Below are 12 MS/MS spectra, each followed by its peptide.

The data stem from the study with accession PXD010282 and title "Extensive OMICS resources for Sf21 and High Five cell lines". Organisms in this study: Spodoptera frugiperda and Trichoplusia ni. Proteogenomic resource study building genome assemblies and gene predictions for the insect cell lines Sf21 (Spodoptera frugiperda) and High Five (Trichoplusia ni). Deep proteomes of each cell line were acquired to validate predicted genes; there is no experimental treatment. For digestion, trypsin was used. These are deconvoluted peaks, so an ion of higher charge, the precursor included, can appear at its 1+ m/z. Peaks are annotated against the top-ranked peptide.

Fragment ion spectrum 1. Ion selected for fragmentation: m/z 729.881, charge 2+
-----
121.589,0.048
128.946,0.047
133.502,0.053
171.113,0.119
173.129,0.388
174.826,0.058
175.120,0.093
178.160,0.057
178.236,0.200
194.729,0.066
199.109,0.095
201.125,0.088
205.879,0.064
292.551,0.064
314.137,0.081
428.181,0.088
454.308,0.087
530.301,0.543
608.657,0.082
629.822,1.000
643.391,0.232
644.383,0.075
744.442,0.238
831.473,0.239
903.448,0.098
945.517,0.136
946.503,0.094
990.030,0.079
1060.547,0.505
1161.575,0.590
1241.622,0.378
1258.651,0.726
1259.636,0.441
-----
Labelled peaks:
171.11,int IG
173.13,a2
175.12,y1
199.11,int PT
201.13,b2
314.14,int PTN(deam)
428.18,int PTN(deam)N
530.30,y5
629.82,y12 2+
643.39,y6
744.44,y7
831.47,y8
945.52,y9
1060.55,y10
1241.62,y12-NH3
1258.65,y12
Candidate sequences:
* TVPTN(deam)NSTIGQVAR: 95%
* TVPTNN(deam)STIGQVAR: 5%
Calculated monoisotopic mass: 1457.7474 Da

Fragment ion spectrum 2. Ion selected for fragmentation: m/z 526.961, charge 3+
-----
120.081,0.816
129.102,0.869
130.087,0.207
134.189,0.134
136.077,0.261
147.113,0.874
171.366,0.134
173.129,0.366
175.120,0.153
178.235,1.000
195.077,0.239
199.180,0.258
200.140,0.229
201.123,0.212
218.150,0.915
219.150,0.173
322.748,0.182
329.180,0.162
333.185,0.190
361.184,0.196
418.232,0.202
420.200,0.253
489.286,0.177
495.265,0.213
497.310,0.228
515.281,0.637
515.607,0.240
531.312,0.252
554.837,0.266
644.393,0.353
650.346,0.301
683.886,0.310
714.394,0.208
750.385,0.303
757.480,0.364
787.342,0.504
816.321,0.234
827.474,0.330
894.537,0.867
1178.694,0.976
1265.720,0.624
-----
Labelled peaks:
129.10,y1-H2O
130.09,y1-NH3
147.11,y1
195.08,b2-NH3
200.14,y2-H2O
201.12,y2-NH3
218.15,y2
329.18,y3-H2O
418.23,y4
497.31,y9 2+
515.28,b10-H2O 2+
531.31,y5
644.39,y6
683.89,y13 2+
757.48,y7
894.54,y8
1178.69,y11
1265.72,y12
Candidate sequences:
* NPTSANVHLILAEAK isolated at M+1: 99%
Calculated monoisotopic mass: 1576.8573 Da

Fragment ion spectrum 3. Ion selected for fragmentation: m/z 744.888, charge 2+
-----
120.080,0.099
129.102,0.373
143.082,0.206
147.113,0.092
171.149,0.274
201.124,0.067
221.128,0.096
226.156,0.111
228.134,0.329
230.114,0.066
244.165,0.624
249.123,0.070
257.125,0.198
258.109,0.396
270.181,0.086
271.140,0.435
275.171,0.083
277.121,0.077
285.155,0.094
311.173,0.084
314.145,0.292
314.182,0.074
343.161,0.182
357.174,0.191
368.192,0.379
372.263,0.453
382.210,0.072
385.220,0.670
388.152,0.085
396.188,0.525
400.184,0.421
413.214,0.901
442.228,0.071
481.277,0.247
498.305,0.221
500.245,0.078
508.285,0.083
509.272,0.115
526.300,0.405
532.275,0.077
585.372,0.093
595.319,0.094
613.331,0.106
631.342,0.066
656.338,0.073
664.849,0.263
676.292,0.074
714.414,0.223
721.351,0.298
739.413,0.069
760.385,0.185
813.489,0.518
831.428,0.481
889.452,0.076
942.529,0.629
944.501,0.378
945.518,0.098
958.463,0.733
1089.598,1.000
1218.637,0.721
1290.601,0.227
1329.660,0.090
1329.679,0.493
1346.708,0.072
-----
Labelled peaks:
120.08,Imm-F
129.10,y1-H2O
143.08,b1
147.11,y1
226.16,y2-H2O
244.17,y2
271.14,b2
343.16,int VEN
372.26,y3
400.18,b3
442.23,int VENV
585.37,y5
664.85,y11-H2O 2+
676.29,b5
714.41,y6
813.49,y7
942.53,y8
1089.60,y9
1218.64,y10
1329.66,y11-NH3
1346.71,y11
Candidate sequences:
* (carb)-VQEFEVENVKPK: 90%
Calculated monoisotopic mass: 1487.7620 Da

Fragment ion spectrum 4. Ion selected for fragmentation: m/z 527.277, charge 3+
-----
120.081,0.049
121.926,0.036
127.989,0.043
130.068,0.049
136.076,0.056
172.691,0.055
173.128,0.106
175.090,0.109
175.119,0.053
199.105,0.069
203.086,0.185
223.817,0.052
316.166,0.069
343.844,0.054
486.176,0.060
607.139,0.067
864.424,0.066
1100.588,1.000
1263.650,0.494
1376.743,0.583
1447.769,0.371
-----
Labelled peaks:
136.08,Imm-Y
175.09,a2
175.12,y1
203.09,b2
316.17,b3
1100.59,y9
1263.65,y10
1376.74,y11
1447.77,y12
Candidate sequences:
* MAIYPMLLAERDR isolated at M+1: 85%
Calculated monoisotopic mass: 1577.8058 Da

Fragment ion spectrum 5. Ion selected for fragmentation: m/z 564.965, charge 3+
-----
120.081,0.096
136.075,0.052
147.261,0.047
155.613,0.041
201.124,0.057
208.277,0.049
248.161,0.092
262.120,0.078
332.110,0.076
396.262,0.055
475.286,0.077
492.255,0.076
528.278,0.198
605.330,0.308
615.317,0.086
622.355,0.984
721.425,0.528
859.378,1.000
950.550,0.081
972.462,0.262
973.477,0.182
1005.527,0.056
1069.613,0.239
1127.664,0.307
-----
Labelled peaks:
120.08,b2-H2O 2+
248.16,y2
262.12,int FN
332.11,int SED
475.29,y4
528.28,b5
605.33,y5-NH3
622.36,y5
721.43,y6
859.38,b8
972.46,b9
Candidate sequences:
* KQN(deam)GVSEDLVFNLTK: 95%
Calculated monoisotopic mass: 1691.8730 Da

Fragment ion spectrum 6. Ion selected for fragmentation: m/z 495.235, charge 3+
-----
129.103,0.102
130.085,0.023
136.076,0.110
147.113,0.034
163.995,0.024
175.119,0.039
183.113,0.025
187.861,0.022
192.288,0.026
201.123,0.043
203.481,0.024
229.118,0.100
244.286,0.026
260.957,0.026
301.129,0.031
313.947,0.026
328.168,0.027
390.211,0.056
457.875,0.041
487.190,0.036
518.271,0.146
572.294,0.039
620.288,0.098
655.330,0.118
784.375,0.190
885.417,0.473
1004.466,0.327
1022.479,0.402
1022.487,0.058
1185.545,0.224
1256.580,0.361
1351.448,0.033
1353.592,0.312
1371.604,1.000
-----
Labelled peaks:
136.08,Imm-Y
175.12,y1
301.13,int YH
328.17,y5 2+
390.21,y3
518.27,y4
655.33,y5
784.38,y6
885.42,y7
1004.47,y8-H2O
1022.48,y8
1185.55,y9
1256.58,y10
1353.59,y11-NH3
Candidate sequences:
* LNAYHTEHQQSR: 90%
Calculated monoisotopic mass: 1482.6964 Da

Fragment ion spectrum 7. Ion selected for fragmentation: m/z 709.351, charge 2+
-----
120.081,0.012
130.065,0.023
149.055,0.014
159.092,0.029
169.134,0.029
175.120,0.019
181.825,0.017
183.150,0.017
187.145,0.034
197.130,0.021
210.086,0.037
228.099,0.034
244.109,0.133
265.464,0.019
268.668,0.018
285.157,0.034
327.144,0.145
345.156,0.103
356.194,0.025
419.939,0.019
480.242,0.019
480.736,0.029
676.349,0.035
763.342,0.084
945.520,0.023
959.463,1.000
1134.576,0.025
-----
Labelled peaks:
159.09,Imm-W
169.13,int PV-CO
175.12,y1
197.13,int PV
244.11,b2
327.14,b3-H2O
345.16,b3
480.24,y8 2+
763.34,y6
959.46,y8
Candidate sequences:
* GWTIPVIEDC(cam)AR isolated at M+1: 85%
Calculated monoisotopic mass: 1415.6867 Da

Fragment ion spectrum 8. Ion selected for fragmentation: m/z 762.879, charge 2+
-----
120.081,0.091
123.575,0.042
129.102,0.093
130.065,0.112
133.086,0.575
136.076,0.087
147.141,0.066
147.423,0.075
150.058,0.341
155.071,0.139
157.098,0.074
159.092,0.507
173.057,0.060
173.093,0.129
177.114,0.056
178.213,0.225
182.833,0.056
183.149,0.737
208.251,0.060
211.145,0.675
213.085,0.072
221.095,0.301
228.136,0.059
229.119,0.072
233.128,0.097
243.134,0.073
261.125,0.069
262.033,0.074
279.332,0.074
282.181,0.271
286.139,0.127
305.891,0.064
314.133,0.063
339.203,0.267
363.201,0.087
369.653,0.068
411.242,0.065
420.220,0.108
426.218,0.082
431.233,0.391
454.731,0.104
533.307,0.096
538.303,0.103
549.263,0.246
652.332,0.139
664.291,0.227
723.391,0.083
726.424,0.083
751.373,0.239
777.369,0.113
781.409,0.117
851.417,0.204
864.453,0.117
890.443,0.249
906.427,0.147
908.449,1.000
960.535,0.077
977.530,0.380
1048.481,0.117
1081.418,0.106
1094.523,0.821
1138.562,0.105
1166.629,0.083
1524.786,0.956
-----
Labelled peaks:
150.06,y1
159.09,Imm-W
213.09,b2
221.10,y2
282.18,int PIA
286.14,a3
314.13,b3
339.20,int PIQ
431.23,y4
652.33,b6
851.42,b8
890.44,b9-H2O
908.45,b9
1094.52,b10
Candidate sequences:
* DPTPIQAQGWPIAM: 99%
Calculated monoisotopic mass: 1523.7442 Da

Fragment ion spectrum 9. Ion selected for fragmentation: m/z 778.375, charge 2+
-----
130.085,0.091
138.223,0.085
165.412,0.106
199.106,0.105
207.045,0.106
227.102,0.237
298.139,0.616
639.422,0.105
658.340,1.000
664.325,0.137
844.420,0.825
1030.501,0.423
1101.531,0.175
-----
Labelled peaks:
130.09,y1-NH3
199.11,int PE-CO
227.10,int PE
298.14,int PEA
658.34,y6
664.33,y11 2+
844.42,y7
1030.50,y8
1101.53,y9
Candidate sequences:
* LDPEAWWGPN(deam)ELK: 85%
Calculated monoisotopic mass: 1554.7355 Da

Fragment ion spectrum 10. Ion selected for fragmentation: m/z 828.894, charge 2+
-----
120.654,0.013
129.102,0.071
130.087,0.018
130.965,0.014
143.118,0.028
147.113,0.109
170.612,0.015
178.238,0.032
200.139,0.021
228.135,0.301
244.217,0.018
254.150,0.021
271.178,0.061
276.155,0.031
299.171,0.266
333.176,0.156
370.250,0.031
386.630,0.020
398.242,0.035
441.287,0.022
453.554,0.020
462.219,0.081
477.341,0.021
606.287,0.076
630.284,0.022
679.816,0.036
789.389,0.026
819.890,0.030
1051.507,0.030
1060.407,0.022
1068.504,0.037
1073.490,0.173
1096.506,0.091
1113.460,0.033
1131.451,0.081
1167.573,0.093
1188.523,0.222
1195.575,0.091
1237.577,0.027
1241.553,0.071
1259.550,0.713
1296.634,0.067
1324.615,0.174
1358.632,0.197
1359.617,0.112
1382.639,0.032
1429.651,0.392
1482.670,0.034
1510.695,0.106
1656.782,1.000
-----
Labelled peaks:
129.10,y1-H2O
130.09,y1-NH3
147.11,y1
200.14,a3
228.14,b3
271.18,a4
276.16,y2
299.17,b4
333.18,y3
398.24,b5
462.22,y4
606.29,b7
630.28,y11 2+
679.82,y12 2+
819.89,p-H2O 2+
1051.51,y9
1068.50,a11
1096.51,b11
1167.57,a12
1188.52,y10
1195.58,b12
1241.55,y11-H2O
1259.55,y11
1324.62,b13
1358.63,y12
1429.65,y13
1510.70,b15
1656.78,p
Candidate sequences:
* GGIAVADYNNVVEGEK + a sodium ion in place of a proton (+21.982 Da) (site open): 90%

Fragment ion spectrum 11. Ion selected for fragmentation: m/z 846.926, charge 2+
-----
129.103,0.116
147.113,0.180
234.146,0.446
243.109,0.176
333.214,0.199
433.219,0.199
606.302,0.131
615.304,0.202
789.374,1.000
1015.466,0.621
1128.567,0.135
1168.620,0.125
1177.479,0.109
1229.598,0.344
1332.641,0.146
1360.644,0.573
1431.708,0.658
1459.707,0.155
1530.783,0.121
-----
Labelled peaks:
129.10,y1-H2O
147.11,y1
234.15,y2
333.21,y3
433.22,b3
606.30,b10-H2O 2+
615.30,b10 2+
789.37,b6
1015.47,b8
1128.57,b9
1229.60,b10
1332.64,a11
1360.64,b11
1431.71,a12
1459.71,b12
Candidate sequences:
* RFEPMQPEITMVSK: 99%
Calculated monoisotopic mass: 1691.8375 Da

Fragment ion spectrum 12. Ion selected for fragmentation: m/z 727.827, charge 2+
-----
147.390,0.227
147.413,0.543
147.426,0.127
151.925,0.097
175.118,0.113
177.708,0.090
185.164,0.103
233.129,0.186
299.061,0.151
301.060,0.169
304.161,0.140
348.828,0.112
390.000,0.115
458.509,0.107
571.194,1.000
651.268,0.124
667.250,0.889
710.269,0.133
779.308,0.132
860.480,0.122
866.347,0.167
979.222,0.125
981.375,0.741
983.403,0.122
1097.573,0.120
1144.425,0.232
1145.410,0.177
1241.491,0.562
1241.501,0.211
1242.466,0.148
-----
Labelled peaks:
175.12,y1
185.16,a2
304.16,y2
779.31,y7
866.35,y8
981.38,y9
1241.49,y11
Candidate sequences:
* LVPYDSESSGDER isolated at M+1: 99%
Calculated monoisotopic mass: 1452.6369 Da